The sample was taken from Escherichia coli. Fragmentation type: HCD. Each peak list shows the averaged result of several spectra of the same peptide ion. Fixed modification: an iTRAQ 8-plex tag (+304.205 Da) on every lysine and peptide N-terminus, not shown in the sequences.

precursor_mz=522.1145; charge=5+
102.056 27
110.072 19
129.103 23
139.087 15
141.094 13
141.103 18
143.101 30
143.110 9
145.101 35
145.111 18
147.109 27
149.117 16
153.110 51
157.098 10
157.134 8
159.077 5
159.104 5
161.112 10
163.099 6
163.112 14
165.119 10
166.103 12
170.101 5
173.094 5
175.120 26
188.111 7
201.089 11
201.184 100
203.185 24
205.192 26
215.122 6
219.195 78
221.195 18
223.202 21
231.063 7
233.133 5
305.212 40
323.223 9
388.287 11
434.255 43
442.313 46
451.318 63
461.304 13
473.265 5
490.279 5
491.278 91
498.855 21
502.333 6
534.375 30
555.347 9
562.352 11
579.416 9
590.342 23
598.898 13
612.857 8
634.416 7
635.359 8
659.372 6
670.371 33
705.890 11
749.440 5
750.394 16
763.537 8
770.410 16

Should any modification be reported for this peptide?
No modifications to list.

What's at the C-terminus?
Lysine (K).

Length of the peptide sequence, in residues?
Number of residues: 13.

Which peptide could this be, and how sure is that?
EGVSKDDAEALKK (99%)

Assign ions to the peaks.
E immonium = 102.056; tag ion = 305.212; b1 = 434.255; y2 2+ = 442.313; y1 = 451.318; b2-H2O = 473.265; b2 = 491.278; y3 2+ = 498.855; y4 2+ = 534.375; b5 2+ = 555.347; a3 = 562.352; b3 = 590.342; y5 2+ = 598.898; b6 2+ = 612.857; y6 2+ = 634.416; SKD internal = 635.359; b4-H2O = 659.372; b7 2+ = 670.371; b8 2+ = 705.890; y8 2+ = 749.440; SKDD internal = 750.394; b9 2+ = 770.410

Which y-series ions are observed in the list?
y1, y2, y3, y4, y5, y6 and y8.